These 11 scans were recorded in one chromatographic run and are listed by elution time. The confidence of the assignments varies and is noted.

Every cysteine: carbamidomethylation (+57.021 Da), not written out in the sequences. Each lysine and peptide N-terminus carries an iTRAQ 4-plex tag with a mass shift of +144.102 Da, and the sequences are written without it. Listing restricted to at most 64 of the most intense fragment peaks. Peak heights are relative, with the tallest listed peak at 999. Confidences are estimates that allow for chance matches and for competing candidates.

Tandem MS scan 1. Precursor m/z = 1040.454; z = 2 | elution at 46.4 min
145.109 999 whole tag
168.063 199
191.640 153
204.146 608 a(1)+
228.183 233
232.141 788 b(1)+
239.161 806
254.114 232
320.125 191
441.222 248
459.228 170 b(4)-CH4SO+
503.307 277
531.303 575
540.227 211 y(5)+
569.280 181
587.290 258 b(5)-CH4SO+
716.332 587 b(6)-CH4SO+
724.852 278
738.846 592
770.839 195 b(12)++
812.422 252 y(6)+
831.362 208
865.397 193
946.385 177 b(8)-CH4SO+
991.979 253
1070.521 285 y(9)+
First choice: SM[Oxidation]GSQEDDSGNKPSSYS - 90%

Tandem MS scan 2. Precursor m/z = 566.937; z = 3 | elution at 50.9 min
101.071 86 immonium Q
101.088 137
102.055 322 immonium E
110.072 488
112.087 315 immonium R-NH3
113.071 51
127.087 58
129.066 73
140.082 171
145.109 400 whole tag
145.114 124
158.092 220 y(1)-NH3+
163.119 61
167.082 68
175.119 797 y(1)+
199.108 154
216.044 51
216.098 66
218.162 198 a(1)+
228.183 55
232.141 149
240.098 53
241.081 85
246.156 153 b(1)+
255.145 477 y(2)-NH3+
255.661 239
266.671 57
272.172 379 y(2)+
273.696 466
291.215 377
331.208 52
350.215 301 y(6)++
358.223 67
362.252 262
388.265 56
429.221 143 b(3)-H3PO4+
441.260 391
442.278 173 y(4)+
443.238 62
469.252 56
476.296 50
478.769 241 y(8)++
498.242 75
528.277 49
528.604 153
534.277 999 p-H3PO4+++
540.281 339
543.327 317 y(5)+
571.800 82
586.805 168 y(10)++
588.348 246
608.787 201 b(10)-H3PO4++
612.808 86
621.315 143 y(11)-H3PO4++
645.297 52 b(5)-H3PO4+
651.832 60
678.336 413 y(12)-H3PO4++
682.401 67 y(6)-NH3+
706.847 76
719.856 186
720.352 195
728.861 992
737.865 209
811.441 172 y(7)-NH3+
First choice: TNS[Phospho]SEQERTGLPR - 95%

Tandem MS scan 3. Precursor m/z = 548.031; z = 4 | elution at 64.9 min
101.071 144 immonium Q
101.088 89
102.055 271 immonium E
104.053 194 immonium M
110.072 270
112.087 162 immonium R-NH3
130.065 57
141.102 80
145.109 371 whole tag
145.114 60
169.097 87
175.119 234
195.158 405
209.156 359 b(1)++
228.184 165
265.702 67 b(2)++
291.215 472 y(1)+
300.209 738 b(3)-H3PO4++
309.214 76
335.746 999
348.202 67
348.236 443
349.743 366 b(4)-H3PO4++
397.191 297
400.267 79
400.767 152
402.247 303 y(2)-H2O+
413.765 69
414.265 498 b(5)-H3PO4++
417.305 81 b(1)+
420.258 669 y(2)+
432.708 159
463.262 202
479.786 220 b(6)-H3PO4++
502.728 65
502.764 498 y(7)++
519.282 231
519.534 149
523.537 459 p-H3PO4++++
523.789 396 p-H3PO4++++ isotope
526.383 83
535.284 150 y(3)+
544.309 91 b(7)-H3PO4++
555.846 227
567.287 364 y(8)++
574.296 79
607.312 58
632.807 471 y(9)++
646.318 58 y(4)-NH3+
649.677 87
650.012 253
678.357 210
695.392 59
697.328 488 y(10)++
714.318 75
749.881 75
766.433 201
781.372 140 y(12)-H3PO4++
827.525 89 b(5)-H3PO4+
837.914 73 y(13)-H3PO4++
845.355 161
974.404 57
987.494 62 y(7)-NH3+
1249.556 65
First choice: KIS[Phospho]VEMEGQRQDEK - 99%

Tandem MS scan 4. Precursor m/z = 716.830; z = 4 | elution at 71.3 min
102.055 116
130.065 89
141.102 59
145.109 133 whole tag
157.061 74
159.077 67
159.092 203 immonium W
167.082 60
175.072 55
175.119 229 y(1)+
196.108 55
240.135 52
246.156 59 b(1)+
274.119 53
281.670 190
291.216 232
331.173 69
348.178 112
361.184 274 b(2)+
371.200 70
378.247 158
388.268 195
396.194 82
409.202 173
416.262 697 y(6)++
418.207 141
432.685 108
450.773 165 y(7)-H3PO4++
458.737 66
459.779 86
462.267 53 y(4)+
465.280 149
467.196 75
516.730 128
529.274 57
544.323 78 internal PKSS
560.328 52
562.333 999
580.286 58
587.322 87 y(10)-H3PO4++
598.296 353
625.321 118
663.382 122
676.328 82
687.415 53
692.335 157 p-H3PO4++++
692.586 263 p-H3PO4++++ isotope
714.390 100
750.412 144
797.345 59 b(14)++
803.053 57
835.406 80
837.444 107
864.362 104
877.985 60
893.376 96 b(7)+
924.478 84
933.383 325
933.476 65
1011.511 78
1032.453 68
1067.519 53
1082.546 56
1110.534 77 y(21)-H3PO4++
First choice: TDWSSGDASRPSSDSADS[Phospho]PKSSLR - 85%

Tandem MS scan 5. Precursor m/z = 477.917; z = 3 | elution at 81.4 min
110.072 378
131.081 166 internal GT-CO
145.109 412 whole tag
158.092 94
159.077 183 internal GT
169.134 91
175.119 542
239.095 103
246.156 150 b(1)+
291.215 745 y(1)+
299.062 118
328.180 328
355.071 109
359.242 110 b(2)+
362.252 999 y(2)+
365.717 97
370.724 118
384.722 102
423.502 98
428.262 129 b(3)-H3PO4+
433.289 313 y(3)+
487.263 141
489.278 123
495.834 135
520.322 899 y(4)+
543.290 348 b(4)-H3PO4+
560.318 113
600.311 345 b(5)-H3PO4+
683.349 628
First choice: TIS[Phospho]DGTISAAK - 98%

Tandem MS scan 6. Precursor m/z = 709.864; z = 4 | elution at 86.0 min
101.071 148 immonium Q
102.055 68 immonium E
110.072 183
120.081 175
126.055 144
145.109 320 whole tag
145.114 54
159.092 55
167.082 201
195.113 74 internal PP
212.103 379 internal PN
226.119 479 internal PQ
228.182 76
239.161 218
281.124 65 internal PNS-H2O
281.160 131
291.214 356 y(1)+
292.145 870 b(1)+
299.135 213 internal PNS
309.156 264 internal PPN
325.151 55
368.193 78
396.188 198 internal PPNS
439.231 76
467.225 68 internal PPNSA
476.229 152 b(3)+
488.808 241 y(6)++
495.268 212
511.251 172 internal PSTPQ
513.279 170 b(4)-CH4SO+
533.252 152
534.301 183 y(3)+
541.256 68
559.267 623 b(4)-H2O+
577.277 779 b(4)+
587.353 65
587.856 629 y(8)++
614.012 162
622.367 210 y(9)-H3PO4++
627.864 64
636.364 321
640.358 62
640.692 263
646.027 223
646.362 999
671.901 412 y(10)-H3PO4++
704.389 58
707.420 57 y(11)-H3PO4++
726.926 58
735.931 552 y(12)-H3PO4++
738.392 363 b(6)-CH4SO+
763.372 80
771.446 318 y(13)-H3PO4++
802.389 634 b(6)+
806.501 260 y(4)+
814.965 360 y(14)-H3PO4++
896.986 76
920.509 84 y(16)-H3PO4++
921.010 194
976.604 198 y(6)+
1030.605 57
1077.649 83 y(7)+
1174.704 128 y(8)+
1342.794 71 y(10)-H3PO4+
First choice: M[Oxidation]PSTPQPPNSAGAVS[Phospho]PTGIKNEK - 99%

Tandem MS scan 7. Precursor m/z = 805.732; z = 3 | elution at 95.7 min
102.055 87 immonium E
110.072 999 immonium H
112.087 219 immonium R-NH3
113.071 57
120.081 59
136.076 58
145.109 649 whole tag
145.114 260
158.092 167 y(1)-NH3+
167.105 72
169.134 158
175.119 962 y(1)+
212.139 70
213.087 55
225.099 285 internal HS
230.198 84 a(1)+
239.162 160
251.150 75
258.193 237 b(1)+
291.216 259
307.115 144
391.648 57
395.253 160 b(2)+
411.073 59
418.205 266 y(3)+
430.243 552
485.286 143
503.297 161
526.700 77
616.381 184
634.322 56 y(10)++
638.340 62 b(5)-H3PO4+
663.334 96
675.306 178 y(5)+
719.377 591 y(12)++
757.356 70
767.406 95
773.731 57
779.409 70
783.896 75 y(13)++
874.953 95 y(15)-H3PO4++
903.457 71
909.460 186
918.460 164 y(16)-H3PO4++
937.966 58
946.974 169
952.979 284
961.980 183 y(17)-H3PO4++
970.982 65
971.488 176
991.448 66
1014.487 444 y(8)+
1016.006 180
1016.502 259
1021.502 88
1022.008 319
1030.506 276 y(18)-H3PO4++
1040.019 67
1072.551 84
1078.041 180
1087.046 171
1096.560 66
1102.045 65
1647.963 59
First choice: LHSSS[Phospho]LELGPRPLEQENER - 75% or LHSS[Phospho]SLELGPRPLEQENER - 15% or LHS[Phospho]SSLELGPRPLEQENER - 5%

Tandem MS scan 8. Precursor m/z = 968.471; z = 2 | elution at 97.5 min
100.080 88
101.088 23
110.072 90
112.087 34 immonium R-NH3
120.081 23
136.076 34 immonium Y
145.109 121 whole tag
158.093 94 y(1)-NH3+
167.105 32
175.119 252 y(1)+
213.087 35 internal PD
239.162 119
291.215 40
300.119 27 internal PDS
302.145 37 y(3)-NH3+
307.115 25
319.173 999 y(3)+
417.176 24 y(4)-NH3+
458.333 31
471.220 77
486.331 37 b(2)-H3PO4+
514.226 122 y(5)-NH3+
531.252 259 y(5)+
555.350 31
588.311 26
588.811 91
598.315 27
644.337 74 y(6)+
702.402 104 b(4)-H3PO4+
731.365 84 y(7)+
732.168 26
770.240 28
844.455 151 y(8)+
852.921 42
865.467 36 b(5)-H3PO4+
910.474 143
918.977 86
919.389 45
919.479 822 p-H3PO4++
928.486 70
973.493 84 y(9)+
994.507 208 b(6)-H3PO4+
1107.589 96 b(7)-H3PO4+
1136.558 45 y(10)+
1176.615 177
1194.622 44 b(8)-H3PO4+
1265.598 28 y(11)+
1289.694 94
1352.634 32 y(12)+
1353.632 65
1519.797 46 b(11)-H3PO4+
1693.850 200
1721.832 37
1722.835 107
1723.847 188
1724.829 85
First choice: S[Phospho]KSEYELSIPDSGR - 95%

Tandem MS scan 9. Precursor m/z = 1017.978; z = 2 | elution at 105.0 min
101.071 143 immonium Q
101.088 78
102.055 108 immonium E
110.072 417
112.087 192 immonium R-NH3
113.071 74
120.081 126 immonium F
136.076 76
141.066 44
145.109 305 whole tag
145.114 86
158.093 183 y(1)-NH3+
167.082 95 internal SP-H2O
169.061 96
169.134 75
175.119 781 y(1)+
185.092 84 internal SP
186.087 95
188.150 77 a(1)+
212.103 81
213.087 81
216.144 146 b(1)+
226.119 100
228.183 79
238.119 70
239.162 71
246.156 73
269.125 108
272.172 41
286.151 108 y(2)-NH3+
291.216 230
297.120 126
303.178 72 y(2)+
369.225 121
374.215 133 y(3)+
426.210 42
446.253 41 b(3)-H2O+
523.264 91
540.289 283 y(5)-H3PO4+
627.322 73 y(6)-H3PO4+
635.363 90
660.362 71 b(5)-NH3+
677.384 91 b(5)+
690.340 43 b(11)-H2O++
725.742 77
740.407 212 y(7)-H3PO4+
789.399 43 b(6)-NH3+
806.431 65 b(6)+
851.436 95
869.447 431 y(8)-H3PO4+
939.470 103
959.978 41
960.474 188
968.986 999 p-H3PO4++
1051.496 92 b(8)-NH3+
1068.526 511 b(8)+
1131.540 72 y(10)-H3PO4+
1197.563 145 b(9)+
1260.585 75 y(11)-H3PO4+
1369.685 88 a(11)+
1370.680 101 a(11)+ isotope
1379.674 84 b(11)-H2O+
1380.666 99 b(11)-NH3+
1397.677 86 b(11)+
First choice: AFTGREFDELSPS[Phospho]AQR - 90% or AFTGREFDELS[Phospho]PSAQR - 10%

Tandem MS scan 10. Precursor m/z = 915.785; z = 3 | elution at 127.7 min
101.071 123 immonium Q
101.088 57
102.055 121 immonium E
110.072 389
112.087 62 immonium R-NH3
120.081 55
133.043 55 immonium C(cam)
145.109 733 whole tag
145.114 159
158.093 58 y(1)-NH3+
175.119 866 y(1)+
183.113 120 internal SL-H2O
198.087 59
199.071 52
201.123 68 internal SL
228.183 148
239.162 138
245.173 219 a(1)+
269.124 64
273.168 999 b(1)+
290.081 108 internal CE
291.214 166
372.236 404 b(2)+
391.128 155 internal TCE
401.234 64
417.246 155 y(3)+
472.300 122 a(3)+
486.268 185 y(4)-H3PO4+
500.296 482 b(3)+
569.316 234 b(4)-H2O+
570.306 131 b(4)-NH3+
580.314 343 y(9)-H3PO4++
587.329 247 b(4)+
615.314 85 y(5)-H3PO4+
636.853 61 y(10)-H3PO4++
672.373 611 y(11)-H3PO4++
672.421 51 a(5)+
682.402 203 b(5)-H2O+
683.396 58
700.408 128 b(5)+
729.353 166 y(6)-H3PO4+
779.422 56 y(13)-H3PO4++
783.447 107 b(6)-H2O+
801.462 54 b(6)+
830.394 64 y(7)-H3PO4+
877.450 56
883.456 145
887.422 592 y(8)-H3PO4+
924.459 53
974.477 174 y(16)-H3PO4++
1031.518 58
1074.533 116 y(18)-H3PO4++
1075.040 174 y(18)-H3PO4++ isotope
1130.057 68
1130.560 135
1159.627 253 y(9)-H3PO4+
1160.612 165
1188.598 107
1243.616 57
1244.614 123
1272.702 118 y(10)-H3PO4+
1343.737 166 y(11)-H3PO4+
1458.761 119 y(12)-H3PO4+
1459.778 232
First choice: QVQSLTCEVDALKGTNES[Phospho]LER - 99%

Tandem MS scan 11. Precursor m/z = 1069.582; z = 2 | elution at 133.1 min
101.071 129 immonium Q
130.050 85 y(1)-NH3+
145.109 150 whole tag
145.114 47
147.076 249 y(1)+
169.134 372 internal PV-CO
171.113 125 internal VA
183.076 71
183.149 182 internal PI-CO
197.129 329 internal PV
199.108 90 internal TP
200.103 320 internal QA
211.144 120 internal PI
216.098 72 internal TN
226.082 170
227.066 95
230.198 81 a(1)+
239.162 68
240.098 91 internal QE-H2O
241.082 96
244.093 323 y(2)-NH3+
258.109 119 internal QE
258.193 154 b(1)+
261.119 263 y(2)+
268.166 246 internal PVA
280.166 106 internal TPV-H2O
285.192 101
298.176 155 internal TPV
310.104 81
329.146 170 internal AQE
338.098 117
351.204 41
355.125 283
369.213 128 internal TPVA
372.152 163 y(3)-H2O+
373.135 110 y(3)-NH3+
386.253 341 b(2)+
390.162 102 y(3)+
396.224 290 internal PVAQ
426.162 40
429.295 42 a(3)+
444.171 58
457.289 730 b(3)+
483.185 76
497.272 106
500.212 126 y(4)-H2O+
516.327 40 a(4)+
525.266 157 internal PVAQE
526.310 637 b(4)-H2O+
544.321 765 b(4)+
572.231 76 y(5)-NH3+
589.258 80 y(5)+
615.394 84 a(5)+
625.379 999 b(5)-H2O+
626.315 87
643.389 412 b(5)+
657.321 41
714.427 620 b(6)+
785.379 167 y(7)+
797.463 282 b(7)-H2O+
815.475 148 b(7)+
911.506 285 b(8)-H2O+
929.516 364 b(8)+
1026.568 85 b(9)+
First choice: IQASVATNPIITPVAQENQ - 99%

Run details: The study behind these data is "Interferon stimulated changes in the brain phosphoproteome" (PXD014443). organism=Mus musculus. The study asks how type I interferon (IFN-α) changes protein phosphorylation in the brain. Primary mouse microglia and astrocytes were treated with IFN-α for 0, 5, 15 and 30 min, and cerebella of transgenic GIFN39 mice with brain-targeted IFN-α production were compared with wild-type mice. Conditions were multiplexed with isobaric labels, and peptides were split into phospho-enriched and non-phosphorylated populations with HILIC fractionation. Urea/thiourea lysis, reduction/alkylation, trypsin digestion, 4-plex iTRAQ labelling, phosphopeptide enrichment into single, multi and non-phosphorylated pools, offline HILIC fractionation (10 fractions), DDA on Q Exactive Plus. Proteins were cut into peptides with trypsin.